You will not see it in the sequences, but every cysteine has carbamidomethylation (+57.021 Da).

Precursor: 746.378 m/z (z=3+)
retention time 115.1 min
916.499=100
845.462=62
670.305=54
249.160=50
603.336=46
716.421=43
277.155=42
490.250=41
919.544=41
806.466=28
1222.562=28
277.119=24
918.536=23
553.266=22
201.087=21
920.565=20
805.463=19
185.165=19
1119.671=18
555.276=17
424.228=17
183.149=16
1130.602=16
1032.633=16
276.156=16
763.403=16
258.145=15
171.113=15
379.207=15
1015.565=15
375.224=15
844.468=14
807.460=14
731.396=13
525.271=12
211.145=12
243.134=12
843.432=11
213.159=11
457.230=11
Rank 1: LYFEPLTNEDVAEILDVEK, very strong
Elemental formula: C102H157N21O35 | Protein: Carbamoyl phosphate synthase large chain (carB, A0A3G8M6W3) | Position in protein: 627-645
Assignments:
171.113	internal VA
183.149	internal PL-CO
201.087	internal AE
211.145	internal PL
243.134	internal EI
249.160	a2
258.145	y2-H2O
276.156	y2
277.119	internal FE
277.155	b2
375.224	y3
424.228	b3
457.230	internal LDVE
490.250	y4
525.271	a4
553.266	b4
555.276	internal PLTNE
603.336	y5
670.305	internal PLTNED
716.421	y6
763.403	b6
845.462	y7
916.499	y8
1015.565	y9
1130.602	y10
1222.562	b10

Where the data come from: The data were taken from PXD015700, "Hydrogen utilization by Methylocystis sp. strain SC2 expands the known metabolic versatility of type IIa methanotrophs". The sample was obtained from Methylocystis hydrogenophila. Recorded for this sample: strain: SC2; material: cells. Cleaved with trypsin. Instrument for these spectra: Q Exactive.